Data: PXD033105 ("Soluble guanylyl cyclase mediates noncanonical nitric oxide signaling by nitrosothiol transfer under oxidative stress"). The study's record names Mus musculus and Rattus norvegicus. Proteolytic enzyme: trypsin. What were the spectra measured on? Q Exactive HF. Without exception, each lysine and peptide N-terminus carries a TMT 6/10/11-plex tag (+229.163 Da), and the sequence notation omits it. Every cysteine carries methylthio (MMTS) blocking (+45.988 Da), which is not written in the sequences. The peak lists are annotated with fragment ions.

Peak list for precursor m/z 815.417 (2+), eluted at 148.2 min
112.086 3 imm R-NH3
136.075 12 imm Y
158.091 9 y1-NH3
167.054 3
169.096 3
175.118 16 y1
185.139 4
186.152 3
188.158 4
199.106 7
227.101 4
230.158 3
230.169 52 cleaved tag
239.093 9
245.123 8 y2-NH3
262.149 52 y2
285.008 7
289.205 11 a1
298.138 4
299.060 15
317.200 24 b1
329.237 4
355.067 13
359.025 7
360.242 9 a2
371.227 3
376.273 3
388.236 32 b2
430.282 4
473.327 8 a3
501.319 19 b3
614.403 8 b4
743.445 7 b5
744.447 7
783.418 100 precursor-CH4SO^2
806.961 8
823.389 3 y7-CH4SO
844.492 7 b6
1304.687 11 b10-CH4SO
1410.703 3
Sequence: SAIIETYVM(+15.99)DSR
Certainty: very strong
Monoisotopic mass: 1628.8283 Da
Intensity explained: 76%
Bonds covered: 8 of 11
Residues the ladder does not order: Y7-D10